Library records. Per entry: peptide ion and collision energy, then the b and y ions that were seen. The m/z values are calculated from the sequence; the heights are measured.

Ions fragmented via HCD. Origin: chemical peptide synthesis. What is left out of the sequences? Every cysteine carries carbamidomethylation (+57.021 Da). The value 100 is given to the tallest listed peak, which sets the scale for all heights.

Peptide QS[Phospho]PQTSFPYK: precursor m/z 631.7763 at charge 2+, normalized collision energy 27
<peaks>
m=147.113 i=29 [y1]
m=296.064 i=26 [b2]
m=310.176 i=10 [y2]
m=407.229 i=100 [y3]
m=484.248 i=34 [y8²⁺]
m=554.297 i=23 [y4]
m=641.329 i=39 [y5]
m=742.377 i=51 [y6]
m=870.436 i=11 [y7]
m=967.488 i=50 [y8]
</peaks>

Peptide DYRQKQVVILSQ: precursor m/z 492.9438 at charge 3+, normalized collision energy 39
<peaks>
m=147.076 i=100 [y1]
m=234.108 i=49 [y2]
m=279.098 i=3 [b2]
m=347.193 i=1 [y3]
m=410.209 i=18 [b6²⁺]
m=435.199 i=12 [b3]
m=459.743 i=35 [b7²⁺]
m=509.277 i=16 [b8²⁺]
m=563.257 i=11 [b4]
m=565.819 i=7 [b9²⁺]
m=691.352 i=19 [b5]
m=819.411 i=14 [b6]
m=918.479 i=11 [b7]
m=1017.548 i=4 [b8]
m=1130.632 i=3 [b9]
</peaks>

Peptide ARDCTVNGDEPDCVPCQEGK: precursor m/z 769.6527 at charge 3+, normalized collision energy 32
<peaks>
m=147.113 i=1 [y1]
m=204.134 i=6 [y2]
m=228.146 i=1 [b2]
m=333.177 i=4 [y3]
m=343.172 i=2 [b3]
m=359.663 i=17 [y6²⁺]
m=437.695 i=2 [b8²⁺]
m=461.235 i=5 [y4]
m=495.209 i=1 [b9²⁺]
m=503.203 i=2 [b4]
m=595.252 i=23 [y10²⁺]
m=604.251 i=9 [b5]
m=621.266 i=7 [y5]
m=703.319 i=18 [b6]
m=718.319 i=100 [y6]
m=745.785 i=1 [b13²⁺]
m=817.387 i=17 [y7]
m=874.384 i=4 [b8]
m=977.418 i=8 [y8]
m=989.411 i=28 [b9]
m=1092.445 i=8 [y9]
m=1118.453 i=39 [b10]
m=1189.498 i=18 [y10]
m=1330.533 i=4 [b12]
m=1490.563 i=1 [b13]
m=1589.632 i=3 [b14]
</peaks>

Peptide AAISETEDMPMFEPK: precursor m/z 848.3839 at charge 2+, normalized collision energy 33
<peaks>
m=143.081 i=21 [b2]
m=147.113 i=20 [y1]
m=244.166 i=100 [y2]
m=256.166 i=28 [b3]
m=343.198 i=15 [b4]
m=373.208 i=15 [y3]
m=472.240 i=6 [b5]
m=520.277 i=23 [y4]
m=651.317 i=6 [y5]
m=748.370 i=98 [y6]
m=817.357 i=7 [b8]
m=879.410 i=33 [y7]
m=994.437 i=29 [y8]
m=1123.480 i=26 [y9]
m=1224.527 i=47 [y10]
m=1353.570 i=14 [y11]
m=1440.602 i=37 [y12]
</peaks>

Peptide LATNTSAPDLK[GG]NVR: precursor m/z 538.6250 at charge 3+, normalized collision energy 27
<peaks>
m=175.119 i=8 [y1]
m=185.128 i=43 [b2]
m=274.187 i=3 [y2]
m=286.176 i=6 [b3]
m=315.688 i=5 [y4²⁺]
m=372.230 i=18 [y5²⁺]
m=388.230 i=22 [y3]
m=400.219 i=2 [b4]
m=478.270 i=99 [y7²⁺]
m=501.267 i=3 [b5]
m=513.788 i=16 [y8²⁺]
m=557.304 i=9 [y9²⁺]
m=607.828 i=19 [y10²⁺]
m=630.368 i=21 [y4]
m=659.336 i=4 [b7]
m=664.849 i=13 [y11²⁺]
m=715.373 i=37 [y12²⁺]
m=720.378 i=2 [b13²⁺]
m=743.452 i=11 [y5]
m=750.892 i=29 [y13²⁺]
m=858.479 i=10 [y6]
m=871.416 i=2 [b9]
m=955.532 i=100 [y7]
m=1026.569 i=17 [y8]
m=1113.601 i=17 [y9]
m=1214.649 i=8 [y10]
</peaks>

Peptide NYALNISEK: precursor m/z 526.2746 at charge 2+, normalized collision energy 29
<peaks>
m=147.113 i=3 [y1]
m=276.155 i=3 [y2]
m=278.114 i=27 [b2]
m=349.151 i=18 [b3]
m=363.187 i=18 [y3]
m=462.235 i=1 [b4]
m=469.253 i=3 [y8²⁺]
m=476.271 i=9 [y4]
m=590.314 i=21 [y5]
m=703.398 i=49 [y6]
m=774.436 i=100 [y7]
m=937.499 i=5 [y8]
</peaks>